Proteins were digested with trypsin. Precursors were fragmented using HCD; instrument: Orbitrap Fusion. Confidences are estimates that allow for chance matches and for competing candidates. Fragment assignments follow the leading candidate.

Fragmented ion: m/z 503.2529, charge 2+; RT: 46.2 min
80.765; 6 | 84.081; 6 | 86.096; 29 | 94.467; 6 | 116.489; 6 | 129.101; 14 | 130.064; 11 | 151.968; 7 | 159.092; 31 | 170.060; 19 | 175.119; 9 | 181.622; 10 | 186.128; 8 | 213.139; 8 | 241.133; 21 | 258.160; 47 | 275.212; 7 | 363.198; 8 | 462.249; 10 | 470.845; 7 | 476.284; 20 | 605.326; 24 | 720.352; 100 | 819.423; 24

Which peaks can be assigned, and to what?
175.12 = y1 +R, 363.20 = y3 +TS, 476.28 = y4 +I, 605.33 = y5 +E, 720.35 = y6 +D, 819.42 = y7 +V, 258.16 = a2, 86.10 = imm(L/I), 159.09 = imm(W)

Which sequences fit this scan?
WVDEITSR
ID confidence: confident, 99%

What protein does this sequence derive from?
Glutathione S-transferase F4 (GSTF4, Q84TK0), residues 219 to 226; the same sequence is also encoded elsewhere (other genes: 3).

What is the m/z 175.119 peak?
m/z 175.119 is identified as y1, representing the last residue (R), charge 1+.

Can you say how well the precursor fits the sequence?
Theoretical m/z = 503.2536, thus error = -1.5 ppm.

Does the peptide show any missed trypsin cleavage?
None.